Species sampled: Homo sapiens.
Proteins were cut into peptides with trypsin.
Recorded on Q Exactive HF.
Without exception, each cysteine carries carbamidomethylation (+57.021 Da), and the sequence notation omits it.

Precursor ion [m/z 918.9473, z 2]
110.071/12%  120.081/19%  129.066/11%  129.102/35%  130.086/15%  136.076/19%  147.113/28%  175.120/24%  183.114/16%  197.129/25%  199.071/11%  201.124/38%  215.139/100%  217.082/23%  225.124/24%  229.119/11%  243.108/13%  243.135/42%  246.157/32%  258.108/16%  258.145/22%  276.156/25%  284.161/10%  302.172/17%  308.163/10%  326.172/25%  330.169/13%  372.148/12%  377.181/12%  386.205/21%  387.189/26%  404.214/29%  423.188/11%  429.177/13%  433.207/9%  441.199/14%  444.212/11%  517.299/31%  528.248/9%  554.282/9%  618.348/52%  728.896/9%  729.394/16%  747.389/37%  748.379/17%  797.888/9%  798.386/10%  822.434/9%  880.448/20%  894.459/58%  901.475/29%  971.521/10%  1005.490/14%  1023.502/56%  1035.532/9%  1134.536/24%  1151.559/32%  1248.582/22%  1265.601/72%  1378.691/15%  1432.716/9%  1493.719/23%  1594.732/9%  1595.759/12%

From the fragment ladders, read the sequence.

Precursor record: m/z 918.9473 | charge 2+ | neutral mass 1835.880 Da.

y ladder from the C-terminus, baseline water + proton = 19.018:
y1 147.113: +128.095 = K
y2 276.156: +129.043 = E
y3 404.214: +128.058 = Q
y4 517.299: +113.085 = L/I
y5 618.348: +101.049 = T
y6 747.389: +129.041 = E
y7 894.459: +147.070 = F
y8 1023.502: +129.043 = E
y9 1151.559: +128.057 = Q
y10 1265.601: +114.042 = N
y11 1378.691: +113.090 = L/I
y12 1493.719: +115.028 = D
Mass difference, last y ion to MH+: 343.17 = unidentified residues

The steps fix [gap 343.17]DLNQEFETLQEK, where a mass stands for residues that they leave open. L is written for L/I.

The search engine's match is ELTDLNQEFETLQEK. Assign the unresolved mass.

ELT accounts for the 343.17 gap (calc. 343.174).
The peptide's calculated mass is 1835.879 Da.

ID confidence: 99%
Assigned peaks: {"120.081": "Imm-F", "129.102": "y1-H2O+", "130.086": "y1-NH3+", "147.113": "y1+", "199.071": "int TD-H2O", "201.124": "int DL-CO", "215.139": "a2+", "217.082": "int TD", "225.124": "b2-H2O+", "229.119": "int DL", "243.108": "int NQ", "243.135": "b2+", "258.108": "int QE", "258.145": "y2-H2O+", "276.156": "y2+", "326.172": "b3-H2O+", "330.169": "int LTD", "386.205": "y3-H2O+", "387.189": "y3-NH3+", "404.214": "y3+", "441.199": "b4-H2O+", "444.212": "int TDLN", "517.299": "y4+", "554.282": "b5-H2O+", "618.348": "y5+", "747.389": "y6+", "797.888": "y13++", "798.386": "y13++ isotope", "894.459": "y7+", "1005.490": "y8-H2O+", "1023.502": "y8+", "1134.536": "y9-NH3+", "1151.559": "y9+", "1248.582": "y10-NH3+", "1265.601": "y10+", "1378.691": "y11+", "1493.719": "y12+"}